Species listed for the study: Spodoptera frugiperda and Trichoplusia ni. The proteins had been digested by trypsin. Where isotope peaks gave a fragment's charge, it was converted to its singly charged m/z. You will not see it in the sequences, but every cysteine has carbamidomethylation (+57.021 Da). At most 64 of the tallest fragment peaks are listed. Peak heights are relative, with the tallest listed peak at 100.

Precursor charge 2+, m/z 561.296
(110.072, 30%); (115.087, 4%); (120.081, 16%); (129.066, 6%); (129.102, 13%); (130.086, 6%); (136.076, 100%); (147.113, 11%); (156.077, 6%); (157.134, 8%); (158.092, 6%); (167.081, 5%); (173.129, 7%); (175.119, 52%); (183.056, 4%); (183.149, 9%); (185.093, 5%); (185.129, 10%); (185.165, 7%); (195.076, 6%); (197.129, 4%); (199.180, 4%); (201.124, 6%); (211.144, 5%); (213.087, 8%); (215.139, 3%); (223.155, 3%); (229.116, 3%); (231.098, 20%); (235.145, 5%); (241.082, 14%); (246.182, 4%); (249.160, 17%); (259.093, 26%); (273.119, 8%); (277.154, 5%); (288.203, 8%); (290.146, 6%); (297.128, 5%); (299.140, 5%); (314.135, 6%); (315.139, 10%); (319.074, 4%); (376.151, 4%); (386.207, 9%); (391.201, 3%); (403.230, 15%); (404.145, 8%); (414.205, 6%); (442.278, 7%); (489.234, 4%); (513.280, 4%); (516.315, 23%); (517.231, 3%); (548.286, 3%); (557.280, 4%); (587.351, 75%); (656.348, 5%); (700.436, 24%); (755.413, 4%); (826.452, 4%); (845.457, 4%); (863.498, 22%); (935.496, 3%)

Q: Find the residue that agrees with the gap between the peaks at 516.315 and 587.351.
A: The peaks are 71.036 apart, matching alanine (A) with residue mass 71.037.

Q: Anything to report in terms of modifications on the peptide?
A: Modifications to report: none.

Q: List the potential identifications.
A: EEYIALLDR, 0.99

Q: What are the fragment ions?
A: 136.076 -> Imm-Y; 157.134 -> IA-CO internal; 158.092 -> y1-NH3; 175.119 -> y1; 185.129 -> IA internal; 201.124 -> LD-CO internal; 229.116 -> LD internal; 231.098 -> a2; 241.082 -> b2-H2O; 249.160 -> YI-CO internal; 259.093 -> b2; 273.119 -> y2-NH3; 277.154 -> YI internal; 290.146 -> y2; 386.207 -> y3-NH3; 403.230 -> y3; 404.145 -> b3-H2O; 516.315 -> y4; 517.231 -> b4-H2O; 587.351 -> y5; 700.436 -> y6; 863.498 -> y7

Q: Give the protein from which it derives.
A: Uncharacterized protein LOC126912247 (LOC126912247, A0A9R0E6N8, Spodoptera frugiperda), residues 295 to 303; number of other genes with the same peptide: 1.